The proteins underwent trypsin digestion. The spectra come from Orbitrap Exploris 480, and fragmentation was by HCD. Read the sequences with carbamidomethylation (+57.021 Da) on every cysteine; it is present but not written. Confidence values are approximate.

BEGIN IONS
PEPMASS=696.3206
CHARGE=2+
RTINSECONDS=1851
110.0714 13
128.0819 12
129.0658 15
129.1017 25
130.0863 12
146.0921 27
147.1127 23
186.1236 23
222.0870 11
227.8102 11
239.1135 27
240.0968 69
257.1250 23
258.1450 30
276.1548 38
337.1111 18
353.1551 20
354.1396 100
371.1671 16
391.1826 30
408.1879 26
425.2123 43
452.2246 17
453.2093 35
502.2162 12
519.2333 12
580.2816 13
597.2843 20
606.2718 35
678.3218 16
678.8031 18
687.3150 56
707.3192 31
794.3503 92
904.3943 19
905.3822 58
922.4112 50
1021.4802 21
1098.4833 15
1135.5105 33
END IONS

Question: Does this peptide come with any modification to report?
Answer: The answer is no.

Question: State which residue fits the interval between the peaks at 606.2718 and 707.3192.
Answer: Gap: 101.0474 | Match: threonine (T) | Residue mass: 101.0477

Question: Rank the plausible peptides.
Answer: QQNVQSTSQDEK (high)

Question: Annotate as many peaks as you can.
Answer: 129.1017 y1-18, 130.0863 y1-17, 147.1127 y1, 239.1135 b2-18, 240.0968 b2-17, 257.1250 b2, 258.1450 y2-18, 276.1548 y2, 353.1551 b3-18, 354.1396 b3-17, 371.1671 b3, 391.1826 y3, 452.2246 b4-18, 453.2093 b4-17, 502.2162 y4-17, 580.2816 b5-18, 606.2718 y5, 687.3150 prec-18(2+), 707.3192 y6, 794.3503 y7, 904.3943 y8-18, 905.3822 y8-17, 922.4112 y8, 1021.4802 y9, 1098.4833 b10-18, 1135.5105 y10

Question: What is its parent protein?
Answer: WASH complex subunit 4 (Washc4, Q3UMB9), residues 1090 to 1101.

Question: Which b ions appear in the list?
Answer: b2 and b3.

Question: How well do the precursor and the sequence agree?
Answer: Expected m/z 696.3235; deviation -4.2 ppm.